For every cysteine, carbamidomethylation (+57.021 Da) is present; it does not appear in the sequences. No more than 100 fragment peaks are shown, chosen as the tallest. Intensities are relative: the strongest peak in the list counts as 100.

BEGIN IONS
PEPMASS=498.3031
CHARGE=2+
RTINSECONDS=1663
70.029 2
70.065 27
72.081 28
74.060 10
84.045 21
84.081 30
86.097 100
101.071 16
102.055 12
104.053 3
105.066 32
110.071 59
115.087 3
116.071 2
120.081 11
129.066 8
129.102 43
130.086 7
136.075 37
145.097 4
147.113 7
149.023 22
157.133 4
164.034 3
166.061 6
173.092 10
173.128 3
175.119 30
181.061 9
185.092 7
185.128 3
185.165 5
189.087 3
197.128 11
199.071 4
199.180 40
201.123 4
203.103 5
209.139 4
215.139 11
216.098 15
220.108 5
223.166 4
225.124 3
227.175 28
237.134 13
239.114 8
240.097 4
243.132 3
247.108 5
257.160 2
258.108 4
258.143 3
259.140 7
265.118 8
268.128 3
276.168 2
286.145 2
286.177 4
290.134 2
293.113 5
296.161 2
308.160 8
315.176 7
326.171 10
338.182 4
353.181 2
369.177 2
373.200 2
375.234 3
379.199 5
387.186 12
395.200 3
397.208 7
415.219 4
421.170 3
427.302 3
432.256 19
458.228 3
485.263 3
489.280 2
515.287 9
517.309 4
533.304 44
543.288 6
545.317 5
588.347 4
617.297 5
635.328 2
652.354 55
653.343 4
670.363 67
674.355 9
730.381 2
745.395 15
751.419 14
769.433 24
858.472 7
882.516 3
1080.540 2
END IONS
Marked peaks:
y1 +R 175.119
y2 +T 276.168
y3 +V 375.234
y4 +G 432.256
y5 +T 533.304
y6 +H 670.363
y7 +V 769.433
y8 +L 882.516
b2 +LL 227.175
y2-NH3 259.140
y6-H2O 652.354
y7-H2O 751.419
a2 199.180
int(VT-CO) 173.128
int(VT) 201.123
int(VH-CO) 209.139
int(VH) 237.134
int(HT) 239.114
int(TGV) 258.143
int(VHT) 338.182
int(VHTG) 395.200
immonium V 72.081
immonium T 74.060
immonium L/I 86.097
immonium H 110.071
Assignment: LLVHTGVTR [0.50]; else ILVHTGVTR [0.50]
The I/L forms fit the peaks equally well.

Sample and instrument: The sample derives from Schistosoma mansoni. Sample conditions: material: male posterior third (back end); time: adult, 45 days after mouse infection; sex: male. Proteins were subjected to digestion with trypsin.